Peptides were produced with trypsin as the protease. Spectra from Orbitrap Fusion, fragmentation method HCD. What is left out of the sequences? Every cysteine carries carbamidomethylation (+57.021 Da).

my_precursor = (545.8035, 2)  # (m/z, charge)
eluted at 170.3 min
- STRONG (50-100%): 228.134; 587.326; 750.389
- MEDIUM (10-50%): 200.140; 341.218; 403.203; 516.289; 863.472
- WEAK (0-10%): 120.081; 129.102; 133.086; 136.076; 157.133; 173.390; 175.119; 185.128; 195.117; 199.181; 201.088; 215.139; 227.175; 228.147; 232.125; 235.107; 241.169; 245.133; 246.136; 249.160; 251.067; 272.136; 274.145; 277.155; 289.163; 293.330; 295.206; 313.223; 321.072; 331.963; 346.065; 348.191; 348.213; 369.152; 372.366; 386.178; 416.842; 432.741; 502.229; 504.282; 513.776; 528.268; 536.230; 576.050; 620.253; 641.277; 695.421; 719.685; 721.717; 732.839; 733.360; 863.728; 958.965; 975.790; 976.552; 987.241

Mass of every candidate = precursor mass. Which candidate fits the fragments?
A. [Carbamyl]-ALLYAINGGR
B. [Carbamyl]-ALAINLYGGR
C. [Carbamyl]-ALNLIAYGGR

A.

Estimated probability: 90%
Peak identities: {"175.119": "y(1)", "289.163": "y(3)", "403.203": "y(4)", "516.289": "y(5)", "587.326": "y(6)", "750.389": "y(7)", "863.472": "y(8)", "976.552": "y(9)", "228.134": "b(2)", "341.218": "b(3)", "504.282": "b(4)", "272.136": "y(3)-NH3", "386.178": "y(4)-NH3", "733.360": "y(7)-NH3", "200.140": "a(2)", "313.223": "a(3)", "157.133": "internal AI-CO", "185.128": "internal AI", "199.181": "internal LL-CO", "227.175": "internal LL", "235.107": "internal YA", "249.160": "internal LY-CO", "277.155": "internal LY", "348.191": "internal LYA", "136.076": "Imm-Y"}